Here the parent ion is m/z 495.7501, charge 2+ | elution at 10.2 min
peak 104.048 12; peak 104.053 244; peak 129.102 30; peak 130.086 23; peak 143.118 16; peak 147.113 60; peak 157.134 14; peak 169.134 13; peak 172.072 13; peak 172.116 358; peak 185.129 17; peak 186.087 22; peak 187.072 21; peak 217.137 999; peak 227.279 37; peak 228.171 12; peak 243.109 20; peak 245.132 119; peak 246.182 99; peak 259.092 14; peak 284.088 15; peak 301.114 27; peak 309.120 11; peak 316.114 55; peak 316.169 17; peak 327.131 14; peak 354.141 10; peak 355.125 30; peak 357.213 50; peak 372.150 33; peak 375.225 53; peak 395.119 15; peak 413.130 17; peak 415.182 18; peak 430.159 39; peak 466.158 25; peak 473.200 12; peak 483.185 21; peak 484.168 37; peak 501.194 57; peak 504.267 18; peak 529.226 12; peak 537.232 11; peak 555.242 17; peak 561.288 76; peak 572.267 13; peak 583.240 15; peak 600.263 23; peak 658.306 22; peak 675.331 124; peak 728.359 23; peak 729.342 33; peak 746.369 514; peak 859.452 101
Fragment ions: 147.11 y1 +K, 246.18 y2 +V, 375.23 y3 +E, 504.27 y4 +E, 561.29 y5 +G, 675.33 y6 +N, 746.37 y7 +A, 859.45 y8 +I, 245.13 b2 +MI, 316.17 b3 +A, 129.10 y1-H2O, 130.09 y1-NH3, 228.17 y2-H2O, 357.21 y3-H2O, 658.31 y6-NH3, 728.36 y7-H2O, 729.34 y7-NH3, 217.14 a2, 157.13 internal IA-CO, 172.07 internal NG, 185.13 internal IA, 186.09 internal AN, 187.07 internal GE, 243.11 internal ANG, 259.09 internal EE, 301.11 internal NGE, 316.11 internal GEE, 372.15 internal ANGE, 415.18 internal GEEV, 430.16 internal NGEE, 104.05 M immonium
Leading candidate: MIANGEEVK
Confidence: almost certain, 99%
Runners-up: n/a
Mods: none; Formula: C41H71N11O15S; Theoretical neutral mass: 989.4852 Da; Mass error: +0.5 ppm; Bond coverage: 8 of 8; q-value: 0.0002; Order not fixed by the main ion series: none

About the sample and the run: Protein cleavage by trypsin. Fragmentation | HCD.